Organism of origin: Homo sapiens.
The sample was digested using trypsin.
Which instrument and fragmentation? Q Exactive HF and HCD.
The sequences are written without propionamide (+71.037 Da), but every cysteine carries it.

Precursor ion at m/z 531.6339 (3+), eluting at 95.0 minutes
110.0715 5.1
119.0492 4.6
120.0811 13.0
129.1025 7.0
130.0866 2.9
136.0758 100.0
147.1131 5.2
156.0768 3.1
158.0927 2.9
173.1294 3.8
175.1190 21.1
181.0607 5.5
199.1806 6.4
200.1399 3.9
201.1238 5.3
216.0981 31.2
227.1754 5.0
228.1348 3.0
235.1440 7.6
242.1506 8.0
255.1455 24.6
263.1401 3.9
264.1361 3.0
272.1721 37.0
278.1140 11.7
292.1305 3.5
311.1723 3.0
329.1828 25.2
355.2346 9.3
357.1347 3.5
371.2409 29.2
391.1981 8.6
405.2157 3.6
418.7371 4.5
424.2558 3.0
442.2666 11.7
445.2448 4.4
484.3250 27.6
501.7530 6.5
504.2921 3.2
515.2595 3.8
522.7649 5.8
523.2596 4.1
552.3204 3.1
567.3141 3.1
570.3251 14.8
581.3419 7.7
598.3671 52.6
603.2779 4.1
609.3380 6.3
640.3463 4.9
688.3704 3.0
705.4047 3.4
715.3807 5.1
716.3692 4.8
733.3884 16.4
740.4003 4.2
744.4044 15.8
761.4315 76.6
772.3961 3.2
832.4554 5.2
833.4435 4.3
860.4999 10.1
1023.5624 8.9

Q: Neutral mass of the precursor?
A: The m/z less the proton mass (1.00728), all multiplied by 3, is 1591.880 Da.

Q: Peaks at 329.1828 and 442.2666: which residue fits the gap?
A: Observed difference: 113.0838. Matching residue: leucine or isoleucine (L/I). Residue mass: 113.0841.

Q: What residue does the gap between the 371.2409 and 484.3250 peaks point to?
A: Between the peaks lies a gap of 113.0841, matching leucine or isoleucine (L/I), for which the residue mass is 113.0841.

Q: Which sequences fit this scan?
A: SQLLQYVYNLVPR - high, 99%

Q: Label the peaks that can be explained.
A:
ion	m/z
y1	175.1190
y2	272.1721
y3	371.2409
y4	484.3250
y5	598.3671
y6	761.4315
y7	860.4999
y8	1023.5624
b2	216.0981
b3	329.1828
b4	442.2666
b5	570.3251
b6	733.3884
b7	832.4554
y1-NH3	158.0927
y2-NH3	255.1455
y5-NH3	581.3419
y6-NH3	744.4044
b3-H2O	311.1723
b4-H2O	424.2558
b5-H2O	552.3204
b6-H2O	715.3807
b6-NH3	716.3692
internal LL-CO	199.1806
internal NL-CO	200.1399
internal LL	227.1754
internal NL	228.1348
internal YV-CO	235.1440
internal QL	242.1506
internal YV	263.1401
internal QY-CO	264.1361
internal YN	278.1140
internal QY	292.1305
internal QLL	355.2346
internal QYV	391.1981
internal LQY	405.2157
imm. Y	136.0758